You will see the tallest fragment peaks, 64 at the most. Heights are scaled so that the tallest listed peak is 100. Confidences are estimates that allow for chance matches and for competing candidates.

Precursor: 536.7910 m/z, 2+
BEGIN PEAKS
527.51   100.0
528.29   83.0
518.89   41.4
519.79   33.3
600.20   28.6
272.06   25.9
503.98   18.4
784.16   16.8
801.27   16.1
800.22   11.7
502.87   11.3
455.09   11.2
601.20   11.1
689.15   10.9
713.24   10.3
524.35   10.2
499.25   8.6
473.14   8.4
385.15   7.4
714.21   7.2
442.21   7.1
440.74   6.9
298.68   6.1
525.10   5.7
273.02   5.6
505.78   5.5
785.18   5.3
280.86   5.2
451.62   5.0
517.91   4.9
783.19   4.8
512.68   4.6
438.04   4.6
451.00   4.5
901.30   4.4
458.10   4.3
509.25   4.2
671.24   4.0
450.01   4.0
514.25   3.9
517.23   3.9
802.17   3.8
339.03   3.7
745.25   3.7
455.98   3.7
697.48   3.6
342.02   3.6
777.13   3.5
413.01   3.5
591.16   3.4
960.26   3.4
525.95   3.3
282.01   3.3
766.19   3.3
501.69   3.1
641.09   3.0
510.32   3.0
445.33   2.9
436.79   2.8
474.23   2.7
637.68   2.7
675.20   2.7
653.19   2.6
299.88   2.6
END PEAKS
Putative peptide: GNTSITNLPR [99%]
Molecular formula: C44H77N15O16 | Precursor error: +0.2 ppm | Explained intensity: 40% | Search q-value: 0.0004 | Organism: Ceratopteris richardii | Precursor neutral mass: 1071.567 Da | Residues the ladder does not order: G1-T3, P9-R10
Identified fragments:
  272.06 y2
  385.15 y3
  499.25 y4
  600.20 y5
  713.24 y6
  800.22 y7
  473.14 b5
  801.27 b8
  342.02 b4-H2O
  455.09 b5-H2O
  671.24 b7-NH3
  527.51 precursor-H2O^2
  455.98 b5-H2O+i
  474.23 b5+i
  601.20 y5+i
  802.17 b8+i

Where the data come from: The sample derives from Ceratopteris richardii. Recorded for this sample: run type: fraction series; material: frond extract; extract: native extract, size exclusion chromatography. The proteins underwent trypsin digestion. Spectra from Orbitrap Fusion. Fragments were measured at unit resolution, so match them within 0.5 m/z.